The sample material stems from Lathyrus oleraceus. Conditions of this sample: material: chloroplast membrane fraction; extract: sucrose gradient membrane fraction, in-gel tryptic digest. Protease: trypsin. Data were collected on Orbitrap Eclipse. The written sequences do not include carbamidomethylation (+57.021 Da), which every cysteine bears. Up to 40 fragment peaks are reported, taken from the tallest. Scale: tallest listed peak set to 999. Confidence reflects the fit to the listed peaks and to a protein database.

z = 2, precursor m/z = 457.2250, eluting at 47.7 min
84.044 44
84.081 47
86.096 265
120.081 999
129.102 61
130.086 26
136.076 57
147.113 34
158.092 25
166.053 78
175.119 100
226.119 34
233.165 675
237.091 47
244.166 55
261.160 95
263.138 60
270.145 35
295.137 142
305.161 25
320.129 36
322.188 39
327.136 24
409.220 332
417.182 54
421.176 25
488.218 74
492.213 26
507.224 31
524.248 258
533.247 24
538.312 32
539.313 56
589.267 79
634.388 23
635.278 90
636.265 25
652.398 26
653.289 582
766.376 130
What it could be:
  IFDEFSR - 35%
  IFEDFSR - 10%
The peaks leave doubt about the order of one residue pair.
Observed mass: 912.435 Da
Peaks accounted for (best match):
m/z 175.12: y1
m/z 409.22: y3
m/z 653.29: y5
m/z 261.16: b2
m/z 158.09: y1-17
m/z 635.28: y5-18
m/z 636.27: y5-17
m/z 233.17: a2
m/z 84.04: E-18 immonium
m/z 86.10: L/I immonium
m/z 120.08: F immonium